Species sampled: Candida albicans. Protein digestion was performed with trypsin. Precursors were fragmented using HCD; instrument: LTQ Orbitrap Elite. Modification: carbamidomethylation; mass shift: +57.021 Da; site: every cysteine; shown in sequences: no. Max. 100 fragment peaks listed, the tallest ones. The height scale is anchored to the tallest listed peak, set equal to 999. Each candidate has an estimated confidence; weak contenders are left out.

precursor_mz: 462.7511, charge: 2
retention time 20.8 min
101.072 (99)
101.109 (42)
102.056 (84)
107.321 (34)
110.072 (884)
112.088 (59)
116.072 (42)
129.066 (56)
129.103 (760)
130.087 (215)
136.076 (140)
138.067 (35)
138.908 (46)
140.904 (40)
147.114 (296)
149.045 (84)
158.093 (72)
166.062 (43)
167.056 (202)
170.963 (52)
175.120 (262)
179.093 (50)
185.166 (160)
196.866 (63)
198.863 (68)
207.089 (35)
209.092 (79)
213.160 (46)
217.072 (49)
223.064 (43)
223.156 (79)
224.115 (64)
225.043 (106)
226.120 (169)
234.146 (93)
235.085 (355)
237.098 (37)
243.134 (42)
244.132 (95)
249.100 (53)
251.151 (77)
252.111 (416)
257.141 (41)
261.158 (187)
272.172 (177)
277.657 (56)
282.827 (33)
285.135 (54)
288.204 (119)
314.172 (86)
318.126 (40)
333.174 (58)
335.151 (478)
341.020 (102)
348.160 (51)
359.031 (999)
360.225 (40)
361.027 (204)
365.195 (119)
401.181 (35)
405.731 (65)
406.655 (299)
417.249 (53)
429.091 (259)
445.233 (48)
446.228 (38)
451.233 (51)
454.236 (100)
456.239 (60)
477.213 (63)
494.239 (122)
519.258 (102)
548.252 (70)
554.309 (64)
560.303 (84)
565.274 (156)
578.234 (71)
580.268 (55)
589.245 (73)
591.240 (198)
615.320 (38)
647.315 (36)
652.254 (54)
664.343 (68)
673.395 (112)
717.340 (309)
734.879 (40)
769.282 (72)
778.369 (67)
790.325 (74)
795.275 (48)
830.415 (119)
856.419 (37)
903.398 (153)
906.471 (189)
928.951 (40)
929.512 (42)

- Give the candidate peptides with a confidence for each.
  NHIEAVNK 0.99

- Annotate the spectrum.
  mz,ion
147.114,y1
261.158,y2
360.225,y3
560.303,y5
673.395,y6
405.731,y7^2+
252.111,b2
365.195,b3
494.239,b4
565.274,b5
664.343,b6
129.103,y1-H2O
130.087,y1-NH3
244.132,y2-NH3
235.085,b2-NH3
477.213,b4-NH3
548.252,b5-NH3
647.315,b6-NH3
224.115,a2
454.236,parent-NH3^2+
314.172,internal-IEA
451.233,internal-HIEA
101.109,Imm-K
102.056,Imm-E
110.072,Imm-H

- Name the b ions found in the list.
  b2, b3, b4, b5 and b6.

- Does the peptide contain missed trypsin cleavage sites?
  None were missed.

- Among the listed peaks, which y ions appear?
  y1, y2, y3, y5, y6 and y7.

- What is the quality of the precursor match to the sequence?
  A theoretical m/z of 462.7485 puts the error at +5.6 ppm.